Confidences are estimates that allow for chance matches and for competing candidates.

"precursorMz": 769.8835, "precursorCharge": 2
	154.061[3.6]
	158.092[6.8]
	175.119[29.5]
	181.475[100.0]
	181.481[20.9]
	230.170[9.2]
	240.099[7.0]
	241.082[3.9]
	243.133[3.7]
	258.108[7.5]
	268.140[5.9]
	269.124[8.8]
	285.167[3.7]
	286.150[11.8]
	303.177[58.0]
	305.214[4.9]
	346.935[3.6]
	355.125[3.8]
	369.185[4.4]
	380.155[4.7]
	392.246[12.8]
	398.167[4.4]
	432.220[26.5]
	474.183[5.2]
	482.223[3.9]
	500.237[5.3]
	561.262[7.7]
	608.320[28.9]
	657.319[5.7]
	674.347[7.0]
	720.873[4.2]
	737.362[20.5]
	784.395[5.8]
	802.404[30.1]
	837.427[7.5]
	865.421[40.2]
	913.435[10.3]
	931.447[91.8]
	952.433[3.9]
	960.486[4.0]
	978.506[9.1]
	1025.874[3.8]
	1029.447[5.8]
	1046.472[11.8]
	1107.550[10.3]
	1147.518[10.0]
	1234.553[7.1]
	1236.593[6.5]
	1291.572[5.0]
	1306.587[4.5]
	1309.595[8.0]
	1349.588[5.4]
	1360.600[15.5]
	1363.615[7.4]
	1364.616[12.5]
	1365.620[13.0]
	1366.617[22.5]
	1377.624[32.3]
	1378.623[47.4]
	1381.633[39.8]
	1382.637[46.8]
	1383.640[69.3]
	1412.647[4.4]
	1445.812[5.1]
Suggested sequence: [TMTpro]-STDEQLEEQR
How sure: 0.99
Molecular formula: C56[13C]7H104N16[15N]2O26 | Mass error: -1.3 ppm | Share of listed intensity explained: 48% | Backbone bonds with an ion: 9 of 9 | Protein: Potassium channel tetramerisation domain containing 17 (Kctd17, E0CYQ0) | Position in protein: 205-214 | Taxon: Mus musculus | Neutral mass: 1537.752 Da | Residues whose order the peaks leave open: none
Annotation: y1-NH3 158.092, y1 175.119, internal EQ-H2O 240.099, internal LE 243.133, internal EQ 258.108, y2-H2O 285.167, y2-NH3 286.150, y2 303.177, whole tag 305.214, b1 392.246, y3 432.220, internal TDEQ 474.183, internal EQLE 500.237, y4 561.262, b3 608.320, y5-NH3 657.319, y5 674.347, b4 737.362, y6-H2O 784.395, y6 802.404, a5 837.427, b5 865.421, y7-H2O 913.435, y7 931.447, b6-H2O 960.486, b6 978.506, y8-NH3 1029.447, y8 1046.472, b7 1107.550, y9 1147.518, b8 1236.593

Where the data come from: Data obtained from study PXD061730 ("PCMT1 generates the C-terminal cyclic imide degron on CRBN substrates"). Species listed for the study: Homo sapiens and Mus musculus. Cleaved with trypsin. The instrument in this experiment was Orbitrap Eclipse; ions were fragmented by HCD.